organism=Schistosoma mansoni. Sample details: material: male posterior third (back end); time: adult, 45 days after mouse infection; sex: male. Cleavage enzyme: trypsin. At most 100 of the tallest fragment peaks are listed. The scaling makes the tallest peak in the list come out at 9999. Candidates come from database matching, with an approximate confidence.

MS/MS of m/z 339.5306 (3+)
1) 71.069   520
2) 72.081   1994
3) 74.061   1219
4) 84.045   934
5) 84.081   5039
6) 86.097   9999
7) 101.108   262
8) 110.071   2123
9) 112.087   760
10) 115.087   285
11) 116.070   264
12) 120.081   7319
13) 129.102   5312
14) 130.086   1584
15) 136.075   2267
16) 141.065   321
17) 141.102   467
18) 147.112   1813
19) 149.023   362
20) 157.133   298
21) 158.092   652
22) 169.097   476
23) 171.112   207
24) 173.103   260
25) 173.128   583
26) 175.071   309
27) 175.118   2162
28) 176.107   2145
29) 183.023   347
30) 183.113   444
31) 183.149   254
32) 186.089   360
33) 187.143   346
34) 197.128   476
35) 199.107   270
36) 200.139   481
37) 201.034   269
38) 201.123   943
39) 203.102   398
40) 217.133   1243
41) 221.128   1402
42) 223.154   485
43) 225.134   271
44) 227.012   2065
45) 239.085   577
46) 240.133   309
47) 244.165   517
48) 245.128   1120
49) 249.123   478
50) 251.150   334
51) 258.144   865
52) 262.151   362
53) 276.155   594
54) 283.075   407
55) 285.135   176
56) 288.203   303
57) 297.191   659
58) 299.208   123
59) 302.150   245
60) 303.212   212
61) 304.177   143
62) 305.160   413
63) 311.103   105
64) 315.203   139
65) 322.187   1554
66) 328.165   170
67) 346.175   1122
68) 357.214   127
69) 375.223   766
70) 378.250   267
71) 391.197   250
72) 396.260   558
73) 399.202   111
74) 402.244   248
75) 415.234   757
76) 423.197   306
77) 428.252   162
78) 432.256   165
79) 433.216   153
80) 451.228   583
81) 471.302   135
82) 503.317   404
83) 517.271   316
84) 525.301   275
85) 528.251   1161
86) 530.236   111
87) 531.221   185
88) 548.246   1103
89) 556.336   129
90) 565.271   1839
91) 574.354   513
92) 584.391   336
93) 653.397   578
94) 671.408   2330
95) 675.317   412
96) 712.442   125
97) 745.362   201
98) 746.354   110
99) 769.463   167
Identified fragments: 147.112 y(1), 74.061 y(1)^2, 276.155 y(2), 375.223 y(3), 503.317 y(4), 574.354 y(5), 671.408 y(6), 245.128 b(2), 346.175 b(3), 129.102 y(1)-H2O, 130.086 y(1)-NH3, 258.144 y(2)-H2O, 357.214 y(3)-H2O, 653.397 y(6)-H2O, 328.165 b(3)-H2O, 217.133 a(2), 297.191 internal PAK, 299.208 internal AKV, 396.260 internal PAKV, 428.252 internal AKVE, 525.301 internal PAKVE, 72.081 Imm-V, 84.045 Imm-E-H2O, 84.081 Imm-K-NH3, 101.108 Imm-K, 120.081 Imm-F
Suggested sequence: PFTPAKVEK
Reliability: 99%
PTMs: none; Formula: C48H77N11O13; Backbone bonds with an ion: 7 of 8; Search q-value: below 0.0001; Protein: Crp-related (G4V7B6); Residues: 2-10; Order not shown by the fragments: P1-F2
Probable co-eluting peptide: FTGQLRPAK, charge 3, m/z 339.87; its peaks: 249.123 b(2), 315.203 y(3), 471.302 y(4), 584.391 y(5), 712.442 y(6), 769.463 y(7)